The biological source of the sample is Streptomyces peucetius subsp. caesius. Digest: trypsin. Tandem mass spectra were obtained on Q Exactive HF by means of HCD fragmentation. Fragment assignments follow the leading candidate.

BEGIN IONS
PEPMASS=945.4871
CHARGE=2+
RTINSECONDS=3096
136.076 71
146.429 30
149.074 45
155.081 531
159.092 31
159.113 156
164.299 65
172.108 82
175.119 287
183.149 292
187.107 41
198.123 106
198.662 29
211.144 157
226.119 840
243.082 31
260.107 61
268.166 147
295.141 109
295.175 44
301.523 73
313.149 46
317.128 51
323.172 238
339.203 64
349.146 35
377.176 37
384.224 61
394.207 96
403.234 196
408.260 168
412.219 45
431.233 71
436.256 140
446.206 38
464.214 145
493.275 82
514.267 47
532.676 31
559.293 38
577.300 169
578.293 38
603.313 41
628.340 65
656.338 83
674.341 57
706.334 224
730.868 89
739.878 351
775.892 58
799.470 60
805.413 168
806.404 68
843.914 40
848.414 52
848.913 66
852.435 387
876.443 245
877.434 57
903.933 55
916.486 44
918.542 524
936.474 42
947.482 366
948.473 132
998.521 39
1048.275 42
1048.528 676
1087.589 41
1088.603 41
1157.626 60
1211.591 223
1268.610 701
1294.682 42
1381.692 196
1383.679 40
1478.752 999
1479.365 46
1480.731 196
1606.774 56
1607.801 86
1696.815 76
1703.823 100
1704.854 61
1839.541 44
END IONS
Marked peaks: {"y1": 175.119, "y3": 377.176, "y4": 464.214, "y5": 577.300, "y6": 706.334, "y7": 805.413, "y8": 876.443, "y9": 947.482, "y10": 1048.528, "y11": 1211.591, "y12": 1268.610, "y13": 1381.692, "y14": 1478.752, "y14++": 739.878, "y17++": 852.435, "b2": 187.107, "b5": 412.219, "y14-H2O++": 730.868, "y17-NH3++": 843.914, "b4-H2O": 323.172, "b5-H2O": 394.207, "a2": 159.113, "a5": 384.224, "prec-H2O++": 936.474, "internal-PG": 155.081, "internal-PL-CO": 183.149, "internal-PL": 211.144, "internal-PGA": 226.119, "internal-PLG": 268.166, "internal-GAPL": 339.203, "internal-PLGY": 431.233, "internal-PGAPL": 436.256, "internal-PGAPLG": 493.275, "internal-PLGYTA": 603.313, "Y immonium": 136.076}
Plausible peptides: {"SVPGAPLGYTAAVELSSDR": "secure"}
Molecular formula: C82H132N22O29
Error: +3.5 ppm
Share of listed intensity explained: 70%
Protein: SCO5717 family growth-regulating ATPase (OGH68_27025, A0ABY6ICM0)
Taxon: Streptomyces peucetius
Observed mass: 1888.960 Da
Order not fixed by the main ion series: S1-V2, P3-A5, S17-D18